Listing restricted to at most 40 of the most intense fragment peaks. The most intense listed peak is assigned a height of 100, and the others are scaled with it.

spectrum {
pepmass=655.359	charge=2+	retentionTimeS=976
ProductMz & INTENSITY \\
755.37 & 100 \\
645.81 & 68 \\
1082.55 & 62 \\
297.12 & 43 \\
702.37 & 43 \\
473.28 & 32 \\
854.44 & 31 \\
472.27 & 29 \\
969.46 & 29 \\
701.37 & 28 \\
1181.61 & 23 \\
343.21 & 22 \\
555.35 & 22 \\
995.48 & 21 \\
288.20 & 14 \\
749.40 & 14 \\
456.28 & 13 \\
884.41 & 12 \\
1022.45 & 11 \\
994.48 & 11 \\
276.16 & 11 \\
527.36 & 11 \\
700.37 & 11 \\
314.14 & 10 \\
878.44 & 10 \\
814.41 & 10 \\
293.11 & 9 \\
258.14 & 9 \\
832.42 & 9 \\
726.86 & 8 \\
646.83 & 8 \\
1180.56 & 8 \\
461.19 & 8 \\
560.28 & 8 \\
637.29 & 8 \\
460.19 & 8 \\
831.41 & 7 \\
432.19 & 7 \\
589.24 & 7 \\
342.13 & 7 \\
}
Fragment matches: {"y3": 343.21, "b4": 456.28, "a5": 527.36, "b5": 555.35, "y7": 755.37, "y8": 854.44, "y9": 969.46, "y10": 1082.55, "y11": 1181.61}
Possible peptides:
1) KVLDVPAEDAPR - near certain
Modifications: none; Elemental formula: C57H96N16O19; Monoisotopic mass: 1308.7038 Da; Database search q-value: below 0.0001; From protein: FHA domain/tetratricopeptide repeat protein (MXAN_5591, Q1D0U3); Protein positions: 163-174; Residues whose order the peaks leave open: P6-D9, A10-R12

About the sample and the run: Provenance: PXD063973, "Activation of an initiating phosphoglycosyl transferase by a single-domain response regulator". Organism(s): Myxococcus xanthus DK 1622. Sample conditions: strain: DK1622 background; material: cells. For digestion, trypsin was used. Spectra were acquired by HCD fragmentation; the instrument was Orbitrap Exploris 480.